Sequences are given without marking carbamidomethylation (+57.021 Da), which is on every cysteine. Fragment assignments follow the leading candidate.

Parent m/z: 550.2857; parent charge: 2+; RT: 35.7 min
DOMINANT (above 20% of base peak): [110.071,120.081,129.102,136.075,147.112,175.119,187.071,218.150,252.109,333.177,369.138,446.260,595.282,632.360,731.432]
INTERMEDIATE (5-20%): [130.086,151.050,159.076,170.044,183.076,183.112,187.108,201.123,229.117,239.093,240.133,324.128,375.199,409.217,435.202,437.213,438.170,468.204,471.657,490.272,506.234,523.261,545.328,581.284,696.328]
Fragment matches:
mz,ion
147.11,y1 +K
218.15,y2 +A
333.18,y3 +D
446.26,y4 +I
545.33,y5 +V
632.36,y6 +S
731.43,y7 +V
183.08,b2 +(-17.03)-QA
369.14,b4 +GE
468.20,b5 +V
129.10,y1-H2O
130.09,y1-NH3
201.12,y2-NH3
Candidate: (-17.03)-QAGEVSVIDAK
Probability correct: 99%
PTMs: cyclisation to pyroglutamate on the N-terminus
Calculated monoisotopic mass: 1098.5557 Da
Precursor mass error: +1.0 ppm
Bond coverage: 8 of 10
Precursor neutral mass: 1098.557 Da
Order not shown by the fragments: Q1-A2, G3-E4

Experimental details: The protein sample was treated with trypsin for digestion. How were the spectra acquired? On Q Exactive, using HCD.